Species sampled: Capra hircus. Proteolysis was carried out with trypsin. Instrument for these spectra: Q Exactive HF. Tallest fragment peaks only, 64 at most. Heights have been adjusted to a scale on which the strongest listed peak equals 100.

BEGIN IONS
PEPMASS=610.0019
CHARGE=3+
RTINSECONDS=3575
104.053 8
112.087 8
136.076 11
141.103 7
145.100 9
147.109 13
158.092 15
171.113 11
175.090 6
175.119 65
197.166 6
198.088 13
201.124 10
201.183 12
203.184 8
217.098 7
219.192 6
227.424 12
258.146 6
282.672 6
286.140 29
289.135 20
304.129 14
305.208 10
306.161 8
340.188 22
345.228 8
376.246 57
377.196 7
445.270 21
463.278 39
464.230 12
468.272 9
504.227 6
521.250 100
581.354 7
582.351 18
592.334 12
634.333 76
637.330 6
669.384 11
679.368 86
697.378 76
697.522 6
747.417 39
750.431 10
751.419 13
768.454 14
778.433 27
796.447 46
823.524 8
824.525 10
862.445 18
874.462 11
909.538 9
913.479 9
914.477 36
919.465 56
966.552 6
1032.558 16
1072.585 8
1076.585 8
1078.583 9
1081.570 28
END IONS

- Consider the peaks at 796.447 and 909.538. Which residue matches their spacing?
  The gap equals 113.091 and corresponds to leucine or isoleucine (L/I), which has a residue mass of 113.084.

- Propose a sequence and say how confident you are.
  (+304.21)-ASFSVLGDILGSAMR
Certainty: very high

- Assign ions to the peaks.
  {"104.05": "immonium M", "112.09": "immonium R-17", "158.09": "y(1)-17", "171.11": "internal LG", "175.12": "y(1)", "258.15": "internal LGS", "286.14": "internal LGD", "289.14": "y(2)-17", "306.16": "y(2)", "376.25": "b(1)", "377.20": "y(3)", "445.27": "b(2)-18", "463.28": "b(2)", "464.23": "y(4)", "504.23": "y(5)-17", "521.25": "y(5)", "582.35": "a(3)", "592.33": "b(3)-18", "634.33": "y(6)", "669.38": "a(4)", "679.37": "b(4)-18", "697.38": "b(4)", "747.42": "y(7)", "768.45": "a(5)", "778.43": "b(5)-18", "796.45": "b(5)", "862.45": "y(8)", "909.54": "b(6)", "919.47": "y(9)", "966.55": "b(7)", "1032.56": "y(10)", "1081.57": "b(8)"}

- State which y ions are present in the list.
  y1, y2, y3, y4, y5, y6, y7, y8, y9 and y10.